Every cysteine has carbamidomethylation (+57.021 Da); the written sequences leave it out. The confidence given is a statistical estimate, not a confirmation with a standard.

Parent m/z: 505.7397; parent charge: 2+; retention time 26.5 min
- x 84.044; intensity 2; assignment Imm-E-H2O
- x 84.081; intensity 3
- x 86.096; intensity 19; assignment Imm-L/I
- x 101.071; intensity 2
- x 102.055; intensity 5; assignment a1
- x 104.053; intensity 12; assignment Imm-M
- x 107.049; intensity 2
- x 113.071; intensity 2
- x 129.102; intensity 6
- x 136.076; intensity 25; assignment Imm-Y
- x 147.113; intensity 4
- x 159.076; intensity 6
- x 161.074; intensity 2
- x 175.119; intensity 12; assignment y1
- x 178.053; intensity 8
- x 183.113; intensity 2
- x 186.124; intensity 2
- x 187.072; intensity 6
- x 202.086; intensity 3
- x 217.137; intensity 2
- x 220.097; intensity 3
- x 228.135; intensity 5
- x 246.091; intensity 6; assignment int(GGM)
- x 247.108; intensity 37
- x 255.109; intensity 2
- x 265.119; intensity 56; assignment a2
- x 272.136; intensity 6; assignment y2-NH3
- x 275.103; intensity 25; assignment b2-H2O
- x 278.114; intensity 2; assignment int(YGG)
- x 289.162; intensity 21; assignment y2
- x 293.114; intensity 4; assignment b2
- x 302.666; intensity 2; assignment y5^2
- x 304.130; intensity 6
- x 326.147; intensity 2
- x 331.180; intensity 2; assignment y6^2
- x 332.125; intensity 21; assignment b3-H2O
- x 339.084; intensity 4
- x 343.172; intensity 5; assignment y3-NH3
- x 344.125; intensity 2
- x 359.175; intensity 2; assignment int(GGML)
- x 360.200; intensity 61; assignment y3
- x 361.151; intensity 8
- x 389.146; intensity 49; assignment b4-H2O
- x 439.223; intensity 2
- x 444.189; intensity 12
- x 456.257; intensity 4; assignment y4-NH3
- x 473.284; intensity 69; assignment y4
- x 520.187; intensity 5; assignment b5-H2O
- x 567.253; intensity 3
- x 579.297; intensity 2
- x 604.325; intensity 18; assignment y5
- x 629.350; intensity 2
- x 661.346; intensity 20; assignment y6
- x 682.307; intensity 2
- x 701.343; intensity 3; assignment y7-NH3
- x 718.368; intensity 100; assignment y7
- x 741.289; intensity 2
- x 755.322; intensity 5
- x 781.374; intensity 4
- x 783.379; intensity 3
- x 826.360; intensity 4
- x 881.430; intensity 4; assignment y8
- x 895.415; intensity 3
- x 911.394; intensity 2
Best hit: EYGGMLANR
Certainty: very strong
Calculated monoisotopic mass: 1009.4651 Da
Bond coverage: 8 of 8
Protein match: succinate dehydrogenase (sdhA, A0A0S3UKA6)
Position in protein: 139-147
Taxon: Prevotella intermedia
Order not shown by the fragments: none

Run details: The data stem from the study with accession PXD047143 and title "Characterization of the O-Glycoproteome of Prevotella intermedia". This one is from Prevotella intermedia ATCC 25611 = DSM 20706. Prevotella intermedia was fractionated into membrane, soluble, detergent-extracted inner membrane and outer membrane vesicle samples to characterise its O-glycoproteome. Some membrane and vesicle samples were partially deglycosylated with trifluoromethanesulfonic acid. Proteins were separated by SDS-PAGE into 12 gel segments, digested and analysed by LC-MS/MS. Experimental condition: strain: ATCC 25611. The digestion used trypsin. Recorded on Orbitrap Fusion Lumos.